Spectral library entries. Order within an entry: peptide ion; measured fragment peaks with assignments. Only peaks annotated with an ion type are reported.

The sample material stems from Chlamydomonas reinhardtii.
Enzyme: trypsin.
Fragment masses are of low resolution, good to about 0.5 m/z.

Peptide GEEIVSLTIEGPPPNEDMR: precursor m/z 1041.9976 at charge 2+
710.52	60	b(7)-H2O
811.51	106	b(8)-H2O
829.62	85	b(8)
858.45	131	y(7)
924.55	140	b(9)-H2O
955.50	999	y(8)
956.46	339	y(8) isotope
1012.55	903	y(9)
1013.56	260	y(9) isotope
1071.57	116	b(10)
1110.66	195	b(11)-H2O
1123.56	76	y(10)-H2O
1128.66	197	b(11)
1129.62	149	b(11) isotope
1141.56	514	y(10)
1142.64	214	y(10) isotope
1225.58	106	b(12)
1254.69	214	y(11)
1255.66	83	y(11) isotope
1355.76	252	y(12)
1356.70	124	y(12) isotope
1391.79	79	a(14)
1468.83	79	y(13)
1555.87	154	y(14)
1556.91	58	y(14) isotope
Chance of being right: 99%

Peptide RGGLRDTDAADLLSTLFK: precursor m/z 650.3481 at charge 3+
294.21	174	y(2)
436.40	936	b(8) 2+
471.67	81	b(9) 2+
504.20	131	y(9) 2+
540.33	134	b(5)
564.97	999	b(11) 2+
578.16	76	y(5)-NH3
595.45	92	y(5)
621.45	495	b(12) 2+
677.98	458	b(13) 2+
721.66	247	b(14) 2+
763.11	619	b(15)-H2O 2+
771.88	249	b(15) 2+
819.64	366	b(16)-H2O 2+
821.60	230	y(7)
822.60	84	y(7) isotope
828.66	898	b(16) 2+
897.10	111	y(17) 2+
902.16	711	b(17) 2+
1007.60	117	y(9)
1078.69	286	y(10)
1079.70	139	y(10) isotope
Chance of being right: 99%